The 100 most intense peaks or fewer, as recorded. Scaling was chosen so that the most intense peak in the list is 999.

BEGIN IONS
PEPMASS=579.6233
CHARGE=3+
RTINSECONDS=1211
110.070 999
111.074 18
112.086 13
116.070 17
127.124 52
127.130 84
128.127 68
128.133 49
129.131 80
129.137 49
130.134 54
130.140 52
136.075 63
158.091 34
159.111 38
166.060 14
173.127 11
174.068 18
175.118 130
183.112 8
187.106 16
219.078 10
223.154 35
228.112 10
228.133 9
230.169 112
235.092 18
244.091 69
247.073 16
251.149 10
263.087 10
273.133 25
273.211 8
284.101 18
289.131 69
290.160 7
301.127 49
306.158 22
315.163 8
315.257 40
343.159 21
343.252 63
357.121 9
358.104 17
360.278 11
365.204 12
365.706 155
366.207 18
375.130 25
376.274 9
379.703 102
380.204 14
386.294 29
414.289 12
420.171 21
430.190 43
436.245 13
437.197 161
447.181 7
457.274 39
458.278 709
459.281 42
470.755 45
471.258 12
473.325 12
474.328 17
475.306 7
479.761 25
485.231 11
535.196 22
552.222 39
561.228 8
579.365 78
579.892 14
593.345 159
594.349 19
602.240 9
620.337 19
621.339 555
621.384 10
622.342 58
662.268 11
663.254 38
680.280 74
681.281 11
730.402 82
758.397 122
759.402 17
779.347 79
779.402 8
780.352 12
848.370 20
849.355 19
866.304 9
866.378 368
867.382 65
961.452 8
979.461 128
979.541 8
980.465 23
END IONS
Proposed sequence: (tmt)-LDYHISVQDMMR
Conf.: 99%
Mods: a TMT 6/10/11-plex tag on the N-terminus
Chemical formula: C72[13C]4H122N19[15N]O22S2
Precursor error: -6.2 ppm
Neutral mass: 1735.848 Da
Stretches of unproven order: none
Fragment matches: H immonium (110.070), H immonium M+1 (111.074), R-NH3 immonium (112.086), reporter (127.124), reporter (127.130), reporter (128.127), reporter (128.133), reporter (129.131), reporter (129.137), reporter (130.134), reporter (130.140), Y immonium (136.075), y1-NH3 (158.091), internal SV-CO (159.111), y1 (175.118), internal SV (187.106), internal DM-CO (219.078), internal HI-CO (223.154), internal VQ (228.133), whole tag (230.169), internal MM-CO (235.092), internal QD (244.091), internal DM (247.073), internal HI (251.149), internal MM (263.087), internal YH-CO (273.133), y2-NH3 (289.131), internal YH (301.127), y2 (306.158), internal SVQ (315.163), a1 (315.257), internal VQD (343.159), b1 (343.252), internal QDM (375.130), b4(2+) (379.703), b4(2+) M+1 (380.204), y3-NH3 (420.171), internal SVQD (430.190), b5(2+) (436.245), y3 (437.197), b2 (458.278), b2 M+1 (459.281), b6-H2O(2+) (470.755), b6-H2O(2+) M+1 (471.258), b6(2+) (479.761), y4-NH3 (535.196), y4 (552.222), a3 (593.345), a3 M+1 (594.349), b3 (621.339), b3 M+1 (622.342), y5-H2O (662.268), y5-NH3 (663.254), y5 (680.280), y5 M+1 (681.281), a4 (730.402), b4 (758.397), b4 M+1 (759.402), y6 (779.347), y6 M+1 (780.352), y7-H2O (848.370), y7-NH3 (849.355), y7 (866.378), y7 M+1 (867.382), y8-H2O (961.452), y8 (979.461), y8 M+1 (980.465)

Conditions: The proteins underwent trypsin digestion. Fragmentation used: HCD.